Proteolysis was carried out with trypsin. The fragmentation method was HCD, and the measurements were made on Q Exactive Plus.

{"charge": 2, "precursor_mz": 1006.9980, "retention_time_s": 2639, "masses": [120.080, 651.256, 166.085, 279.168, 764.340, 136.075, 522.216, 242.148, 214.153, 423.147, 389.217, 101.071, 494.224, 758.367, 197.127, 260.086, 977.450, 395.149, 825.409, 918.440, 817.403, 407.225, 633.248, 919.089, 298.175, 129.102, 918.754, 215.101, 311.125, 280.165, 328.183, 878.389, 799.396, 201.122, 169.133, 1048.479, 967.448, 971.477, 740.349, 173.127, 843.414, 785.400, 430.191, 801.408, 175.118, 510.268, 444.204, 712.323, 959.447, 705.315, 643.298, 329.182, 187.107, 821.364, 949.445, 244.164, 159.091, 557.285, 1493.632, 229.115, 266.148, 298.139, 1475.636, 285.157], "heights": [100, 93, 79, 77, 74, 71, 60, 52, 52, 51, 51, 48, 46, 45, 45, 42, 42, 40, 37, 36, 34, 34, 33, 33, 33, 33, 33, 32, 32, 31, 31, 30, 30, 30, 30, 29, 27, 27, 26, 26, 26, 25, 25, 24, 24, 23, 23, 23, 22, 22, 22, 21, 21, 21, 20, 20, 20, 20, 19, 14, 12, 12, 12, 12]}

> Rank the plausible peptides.
SGDYVEIGGVAGSVDSIQIF (confidence 99%)

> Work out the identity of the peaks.
y1 = 166.085 | y2 = 279.168 | y3 = 407.225 | b3 = 260.086 | b4 = 423.147 | b5 = 522.216 | b6 = 651.256 | b7 = 764.340 | b8 = 821.364 | b9 = 878.389 | b10 = 977.450 | b11 = 1048.479 | y3-18 = 389.217 | b6-18 = 633.248 | b10-18 = 959.447 | a5 = 494.224 | int(SIQ) = 329.182 | int(DSIQ) = 444.204 | immonium Q = 101.071 | immonium F = 120.080 | immonium Y = 136.075

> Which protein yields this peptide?
Small-conductance mechanosensitive channel (VC_0480, Q9KUN5), residues 138 to 157.

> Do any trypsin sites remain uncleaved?
None present.